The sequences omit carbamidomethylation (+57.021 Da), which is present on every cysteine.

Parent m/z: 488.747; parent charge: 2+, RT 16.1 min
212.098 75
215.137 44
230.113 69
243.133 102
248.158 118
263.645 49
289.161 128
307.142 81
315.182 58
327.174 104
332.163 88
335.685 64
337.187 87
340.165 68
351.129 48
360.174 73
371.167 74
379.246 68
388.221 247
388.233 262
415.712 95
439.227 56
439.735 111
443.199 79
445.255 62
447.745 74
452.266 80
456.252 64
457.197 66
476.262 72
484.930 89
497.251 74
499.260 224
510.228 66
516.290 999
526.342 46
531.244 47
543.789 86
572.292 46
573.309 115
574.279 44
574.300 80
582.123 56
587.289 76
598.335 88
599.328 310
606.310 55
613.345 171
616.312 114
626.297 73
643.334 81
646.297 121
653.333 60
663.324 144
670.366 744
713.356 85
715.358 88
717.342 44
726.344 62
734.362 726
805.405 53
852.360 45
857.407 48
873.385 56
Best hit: ELAM(ox)QVNR [0.99]
Chemical formula: C39H69N13O14S | Calculated mass: 975.4808 Da | Explained intensity: 52% | Cleavages seen: 5 of 7 | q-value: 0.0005 | Source protein: DEAD-box RNA helicase-like protein (CCNA_01546, A0A0H3C896) | Residues: 84-91 | Protein's organism: Caulobacter vibrioides | Measured neutral mass: 975.479 Da | Order not shown by the fragments: E1-L2, N7-R8
Assigned peaks: [(215.137, "a2"), (243.133, "b2"), (289.161, "y2"), (332.163, "y5^2"), (388.233, "y3"), (415.712, "y7-NH3^2"), (443.199, "b4-H2O"), (499.260, "y4-NH3"), (516.290, "y4"), (599.328, "y5-CH4SO"), (646.297, "y5-NH3"), (663.324, "y5"), (670.366, "y6-CH4SO"), (717.342, "y6-NH3"), (734.362, "y6")]

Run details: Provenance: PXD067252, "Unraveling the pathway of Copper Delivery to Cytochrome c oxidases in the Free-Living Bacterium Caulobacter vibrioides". The biological material was derived from Caulobacter vibrioides NA1000. Conditions of this sample: strain: NA1000; material: whole cells. For digestion, trypsin was used. Which instrument? timsTOF Pro.